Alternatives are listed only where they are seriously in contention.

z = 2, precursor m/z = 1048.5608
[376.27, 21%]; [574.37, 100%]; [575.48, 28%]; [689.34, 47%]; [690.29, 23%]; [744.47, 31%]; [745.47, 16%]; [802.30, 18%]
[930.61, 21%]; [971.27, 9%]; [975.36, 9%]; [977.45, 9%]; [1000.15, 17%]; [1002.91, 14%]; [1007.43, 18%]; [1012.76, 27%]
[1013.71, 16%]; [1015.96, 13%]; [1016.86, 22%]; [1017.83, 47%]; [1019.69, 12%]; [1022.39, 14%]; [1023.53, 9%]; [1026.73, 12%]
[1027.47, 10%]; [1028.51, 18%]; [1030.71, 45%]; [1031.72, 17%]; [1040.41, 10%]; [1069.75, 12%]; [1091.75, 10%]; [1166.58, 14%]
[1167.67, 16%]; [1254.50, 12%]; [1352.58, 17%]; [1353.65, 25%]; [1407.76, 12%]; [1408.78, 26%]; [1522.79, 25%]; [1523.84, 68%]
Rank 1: [TMT6plex]-NTEDLQC[Carbamidomethyl]YVK[Acetyl]PTK[TMT6plex] (99%)
Chemical formula: C86[13C]8H152N20[15N]2O29S
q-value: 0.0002
Protein: Protein Jade-3 (JADE3, Q92613)
Position in protein: 726-738
Measured neutral mass: 2095.107 Da
Annotated peaks:
376.27 y1
574.37 y3
575.48 y3 isotope
689.34 b4
690.29 b4 isotope
744.47 y4
745.47 y4 isotope
802.30 b5
930.61 b6
1166.58 y7
1352.58 b9
1407.76 y9
1522.79 y10

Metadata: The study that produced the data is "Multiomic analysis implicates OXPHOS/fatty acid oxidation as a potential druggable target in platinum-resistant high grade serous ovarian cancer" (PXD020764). The material is from Homo sapiens. Experimental condition: material: cells; health: high grade serous ovarian cancer; extract: acetyl-lysine peptide enrichment (acetylome); multiplexed conditions: cell line pairs (platinum-sensitive and resistant), carboplatin 8 h, 24 h or vehicle, plus bridge channel. Digestion protease: trypsin. Fragmentation by CID; spectra measured on Orbitrap Fusion. Fragment masses are of low resolution, good to about 0.5 m/z.